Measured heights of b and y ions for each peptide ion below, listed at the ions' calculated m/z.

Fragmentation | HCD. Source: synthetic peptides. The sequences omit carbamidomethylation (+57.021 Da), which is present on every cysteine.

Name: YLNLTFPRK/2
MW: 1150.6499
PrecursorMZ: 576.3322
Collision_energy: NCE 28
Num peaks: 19
147.113 2 y1
277.155 40 b2
303.214 2 y2
324.695 1 y5^2
381.237 3 y6^2
391.198 49 b3
400.267 20 y3
438.259 44 y7^2
494.801 25 y8^2
503.279 1 b8^2
504.282 7 b4
547.335 34 y4
605.329 3 b5
648.383 87 y5
752.398 1 b6
761.467 36 y6
875.510 100 y7
988.594 7 y8
1005.552 1 b8

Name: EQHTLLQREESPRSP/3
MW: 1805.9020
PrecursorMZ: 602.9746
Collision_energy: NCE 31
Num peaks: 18
116.071 3 y1
203.103 3 y2
228.632 1 y4^2
258.108 7 b2
359.204 1 y3
395.167 12 b3
456.257 4 y4
543.270 22 y9^2
568.296 1 b9^2
599.812 39 y10^2
609.299 2 b5
632.818 1 b10^2
656.354 49 y11^2
672.331 4 y6
706.878 100 y12^2
775.408 85 y13^2
801.374 4 y7
839.437 1 y14^2

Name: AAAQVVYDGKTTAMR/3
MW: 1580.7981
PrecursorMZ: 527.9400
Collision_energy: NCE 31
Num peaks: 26
143.081 13 b2
175.119 3 y1
214.119 3 b3
290.150 1 y5^2
306.159 1 y2
342.177 2 b4
354.197 1 y6^2
377.197 1 y3
382.708 4 y7^2
440.221 4 y8^2
441.246 1 b5
478.244 2 y4
521.753 14 y9^2
540.314 1 b6
571.287 19 y10^2
579.292 6 y5
620.821 23 y11^2
684.851 5 y12^2
707.387 100 y6
720.369 12 y13^2
755.888 2 y14^2
764.408 5 y7
879.435 5 y8
1042.499 7 y9
1141.567 3 y10
1240.635 1 y11

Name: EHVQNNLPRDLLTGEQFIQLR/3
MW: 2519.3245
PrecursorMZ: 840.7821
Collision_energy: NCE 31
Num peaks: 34
175.119 12 y1
267.109 100 b2
288.203 5 y2
366.177 47 b3
416.262 9 y3
494.236 6 b4
529.346 9 y4
544.783 1 b9^2
546.296 1 y9^2
602.297 6 b10^2
608.279 3 b5
658.839 10 b11^2
676.414 13 y5
715.381 7 b12^2
722.322 1 b6
765.905 3 b13^2
794.416 1 b14^2
794.944 4 y13^2
804.473 12 y6
843.470 49 y14^2
858.937 3 b15^2
900.012 16 y15^2
922.966 3 b16^2
933.515 6 y7
957.034 21 y16^2
990.537 22 y8
996.500 3 b17^2
1014.055 46 y17^2
1053.042 1 b18^2
1078.085 97 y18^2
1091.584 25 y9
1127.619 97 y19^2
1204.668 7 y10
1317.753 4 y11

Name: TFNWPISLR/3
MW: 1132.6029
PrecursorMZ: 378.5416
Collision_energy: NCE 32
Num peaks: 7
175.119 86 y1
249.123 36 b2
293.190 20 y5^2
363.166 31 b3
375.235 100 y3
488.319 93 y4
585.372 74 y5

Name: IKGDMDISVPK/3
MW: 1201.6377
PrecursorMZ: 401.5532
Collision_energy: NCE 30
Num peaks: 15
147.113 10 y1
207.621 2 b4^2
242.186 6 b2
244.166 100 y2
273.141 1 b5^2
330.655 3 b6^2
343.234 7 y3
414.235 9 b4
430.266 31 y4
543.350 6 y5
545.275 4 b5
545.284 4 y10^2
658.377 4 y6
660.302 32 b6
773.386 1 b7